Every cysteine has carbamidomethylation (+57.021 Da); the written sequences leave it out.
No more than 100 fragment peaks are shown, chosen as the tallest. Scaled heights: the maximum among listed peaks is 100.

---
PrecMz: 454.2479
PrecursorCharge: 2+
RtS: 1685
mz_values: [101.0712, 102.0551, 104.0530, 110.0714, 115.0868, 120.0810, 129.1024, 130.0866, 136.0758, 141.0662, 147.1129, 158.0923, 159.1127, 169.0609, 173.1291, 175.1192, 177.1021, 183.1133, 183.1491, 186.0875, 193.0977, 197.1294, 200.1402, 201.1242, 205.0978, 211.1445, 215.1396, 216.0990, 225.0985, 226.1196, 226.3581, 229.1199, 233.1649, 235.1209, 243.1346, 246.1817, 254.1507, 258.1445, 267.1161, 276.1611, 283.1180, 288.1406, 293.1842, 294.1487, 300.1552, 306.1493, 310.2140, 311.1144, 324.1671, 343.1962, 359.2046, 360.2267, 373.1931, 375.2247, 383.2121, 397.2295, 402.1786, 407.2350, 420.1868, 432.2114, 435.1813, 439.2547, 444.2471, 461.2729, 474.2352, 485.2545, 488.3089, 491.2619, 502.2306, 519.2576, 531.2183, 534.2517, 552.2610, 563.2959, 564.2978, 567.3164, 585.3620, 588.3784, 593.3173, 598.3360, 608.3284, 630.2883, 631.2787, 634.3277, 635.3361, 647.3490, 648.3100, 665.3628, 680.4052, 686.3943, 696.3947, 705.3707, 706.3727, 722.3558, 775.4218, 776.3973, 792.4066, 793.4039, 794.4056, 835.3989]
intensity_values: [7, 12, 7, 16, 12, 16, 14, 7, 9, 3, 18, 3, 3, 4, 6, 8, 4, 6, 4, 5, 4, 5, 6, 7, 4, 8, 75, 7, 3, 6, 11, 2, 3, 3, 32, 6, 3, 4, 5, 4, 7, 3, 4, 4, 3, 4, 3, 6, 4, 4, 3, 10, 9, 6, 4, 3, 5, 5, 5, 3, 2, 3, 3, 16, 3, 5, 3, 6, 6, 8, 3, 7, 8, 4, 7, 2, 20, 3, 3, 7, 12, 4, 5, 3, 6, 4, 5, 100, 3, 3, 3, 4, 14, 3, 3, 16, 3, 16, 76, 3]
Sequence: IEGFTNVK
Estimated probability: 99%
PTMs: none | Elemental formula: C41H66N10O13 | Calculated monoisotopic mass: 906.4811 Da | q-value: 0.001 | Precursor neutral mass: 906.481 Da | Order not shown by the fragments: none
Ions assigned: 147.11: y1 | 246.18: y2 | 360.23: y3 | 461.27: y4 | 665.36: y6 | 794.41: y7 | 243.13: b2 | 300.16: b3 | 129.10: y1-H2O | 130.09: y1-NH3 | 343.20: y3-NH3 | 444.25: y4-NH3 | 647.35: y6-H2O | 776.40: y7-H2O | 215.14: a2 | 177.10: int(GF-CO) | 205.10: int(GF) | 216.10: int(TN) | 420.19: int(GFTN) | 102.06: imm. E | 120.08: imm. F
Probably mixed in: MPHSVPQPLVEK (3+), giving 375.22: y3 | 488.31: y4 | 552.26: b5 | 585.36: y5

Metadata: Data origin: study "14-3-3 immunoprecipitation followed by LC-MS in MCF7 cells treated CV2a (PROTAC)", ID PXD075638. This one is from Homo sapiens. Recorded for this sample: strain: MCF7; material: cells; extract: pan-14-3-3 immunoprecipitation. Cleaved with trypsin. Fragmentation by HCD; spectra measured on Orbitrap Exploris 480.